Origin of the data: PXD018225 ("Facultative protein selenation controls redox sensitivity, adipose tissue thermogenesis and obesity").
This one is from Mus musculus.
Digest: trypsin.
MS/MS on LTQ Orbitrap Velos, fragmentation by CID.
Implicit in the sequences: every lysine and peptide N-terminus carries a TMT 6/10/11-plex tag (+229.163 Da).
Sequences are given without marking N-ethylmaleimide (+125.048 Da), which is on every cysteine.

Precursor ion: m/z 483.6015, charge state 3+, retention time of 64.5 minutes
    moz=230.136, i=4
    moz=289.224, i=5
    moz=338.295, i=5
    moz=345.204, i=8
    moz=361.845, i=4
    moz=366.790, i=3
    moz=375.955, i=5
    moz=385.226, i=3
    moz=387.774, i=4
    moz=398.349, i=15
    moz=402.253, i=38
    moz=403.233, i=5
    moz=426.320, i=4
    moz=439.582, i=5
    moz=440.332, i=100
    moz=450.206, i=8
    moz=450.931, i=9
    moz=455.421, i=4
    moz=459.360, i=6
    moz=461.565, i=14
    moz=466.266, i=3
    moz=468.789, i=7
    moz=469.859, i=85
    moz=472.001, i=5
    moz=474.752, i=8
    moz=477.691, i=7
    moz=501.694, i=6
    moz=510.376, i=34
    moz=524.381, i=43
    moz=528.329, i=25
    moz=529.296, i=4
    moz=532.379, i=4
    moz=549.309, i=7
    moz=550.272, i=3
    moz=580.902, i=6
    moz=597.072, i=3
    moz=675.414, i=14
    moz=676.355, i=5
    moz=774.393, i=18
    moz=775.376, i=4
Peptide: LNAFGN[-17.0265]AFLNR
ID confidence: 35%
Other candidates: none found
Marked peaks:
    moz=230.136, i=4, annotation=?
    moz=289.224, i=5, annotation=?
    moz=338.295, i=5, annotation=?
    moz=345.204, i=8, annotation=?
    moz=361.845, i=4, annotation=?
    moz=366.790, i=3, annotation=?
    moz=375.955, i=5, annotation=?
    moz=385.226, i=3, annotation=y3-17
    moz=387.774, i=4, annotation=?
    moz=398.349, i=15, annotation=?
    moz=402.253, i=38, annotation=y3
    moz=403.233, i=5, annotation=?
    moz=426.320, i=4, annotation=?
    moz=439.582, i=5, annotation=?
    moz=440.332, i=100, annotation=?
    moz=450.206, i=8, annotation=?
    moz=450.931, i=9, annotation=?
    moz=455.421, i=4, annotation=?
    moz=459.360, i=6, annotation=?
    moz=461.565, i=14, annotation=?
    moz=466.266, i=3, annotation=?
    moz=468.789, i=7, annotation=?
    moz=469.859, i=85, annotation=?
    moz=472.001, i=5, annotation=?
    moz=474.752, i=8, annotation=?
    moz=477.691, i=7, annotation=?
    moz=501.694, i=6, annotation=?
    moz=510.376, i=34, annotation=?
    moz=524.381, i=43, annotation=?
    moz=528.329, i=25, annotation=b3
    moz=529.296, i=4, annotation=?
    moz=532.379, i=4, annotation=?
    moz=549.309, i=7, annotation=y4
    moz=550.272, i=3, annotation=?
    moz=580.902, i=6, annotation=?
    moz=597.072, i=3, annotation=?
    moz=675.414, i=14, annotation=b4
    moz=676.355, i=5, annotation=?
    moz=774.393, i=18, annotation=y7
    moz=775.376, i=4, annotation=?